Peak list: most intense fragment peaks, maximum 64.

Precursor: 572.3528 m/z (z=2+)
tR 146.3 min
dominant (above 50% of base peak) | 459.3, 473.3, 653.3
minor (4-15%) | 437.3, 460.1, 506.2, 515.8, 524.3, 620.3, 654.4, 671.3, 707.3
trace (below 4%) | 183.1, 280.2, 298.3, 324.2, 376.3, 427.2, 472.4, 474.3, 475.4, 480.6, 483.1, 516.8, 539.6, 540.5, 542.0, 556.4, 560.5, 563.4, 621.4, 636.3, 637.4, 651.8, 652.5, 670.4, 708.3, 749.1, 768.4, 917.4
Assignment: (+42.01)-ALPISFPK(+229.16) (99%)
Chemical formula: C53[13C]4H91N10[15N]O13; Monoisotopic mass: 1142.6902 Da; Error: +0.7 ppm; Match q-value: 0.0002; Protein match: ATP-dependent kinase YFH7 (PAPYR_8990, A0ABQ8U9J6); Location: 2-9; Protein's organism: Paratrimastix pyriformis; Order not shown by the fragments: none
Peaks accounted for: 324.2 -> b3; 376.3 -> y1; 437.3 -> b4; 459.3 -> y6^2; 473.3 -> y2; 474.3 -> y2 iso1; 506.2 -> b5-18; 515.8 -> y7^2; 524.3 -> b5; 563.4 -> precursor-18^2; 620.3 -> y3; 621.4 -> y3 iso1; 671.3 -> b6; 707.3 -> y4; 708.3 -> y4 iso1

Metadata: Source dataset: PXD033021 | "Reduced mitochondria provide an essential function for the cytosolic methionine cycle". The sample was prepared from Paratrimastix pyriformis. Experimental condition: material: cells; tmt channels: differential centrifugation subcellular fractions (LOPIT). Digestion protease: trypsin. The spectra come from Orbitrap Fusion, and fragmentation was by CID. Low-resolution MS/MS; allow 0.5 m/z on fragment masses.